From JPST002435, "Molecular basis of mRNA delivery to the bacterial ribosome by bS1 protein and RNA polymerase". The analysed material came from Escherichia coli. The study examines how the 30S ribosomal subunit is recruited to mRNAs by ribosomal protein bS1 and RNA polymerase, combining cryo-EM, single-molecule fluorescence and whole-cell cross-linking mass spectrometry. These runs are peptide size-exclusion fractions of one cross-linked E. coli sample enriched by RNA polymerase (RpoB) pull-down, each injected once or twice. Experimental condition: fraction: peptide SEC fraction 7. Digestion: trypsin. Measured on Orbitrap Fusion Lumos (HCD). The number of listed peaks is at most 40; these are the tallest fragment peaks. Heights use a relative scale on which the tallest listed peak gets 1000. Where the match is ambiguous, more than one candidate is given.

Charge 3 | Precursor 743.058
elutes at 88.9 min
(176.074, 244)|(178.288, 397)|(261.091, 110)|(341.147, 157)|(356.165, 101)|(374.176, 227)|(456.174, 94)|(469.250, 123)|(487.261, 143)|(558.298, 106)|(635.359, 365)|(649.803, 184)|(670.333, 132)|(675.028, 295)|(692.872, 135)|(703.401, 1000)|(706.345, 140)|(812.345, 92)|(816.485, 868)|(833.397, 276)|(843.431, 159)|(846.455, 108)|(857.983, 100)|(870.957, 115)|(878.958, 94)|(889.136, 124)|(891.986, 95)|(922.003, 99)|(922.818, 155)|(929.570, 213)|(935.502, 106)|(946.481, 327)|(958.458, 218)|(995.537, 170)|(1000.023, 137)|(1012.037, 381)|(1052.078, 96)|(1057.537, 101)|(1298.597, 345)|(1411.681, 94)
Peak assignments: 703.401 = y7 | 816.485 = y8 +L | 929.570 = y9 +L | 635.359 = y12^2 +PNE | 692.872 = y13^2 +D | 870.957 = y17^2 | 261.091 = b2 +EM | 374.176 = b3 +L | 487.261 = b4 +I | 558.298 = b5 +A | 843.431 = b8 +DGI | 958.458 = b9 +D | 1298.597 = b12 +PNE | 1411.681 = b13 +L | 356.165 = b3-18 | 469.250 = b4-18 | 341.147 = int PNE | 456.174 = int DPNE
Match: EMLIADGIDPNELLN[Deamidated]SLAAVK (likely, 80%)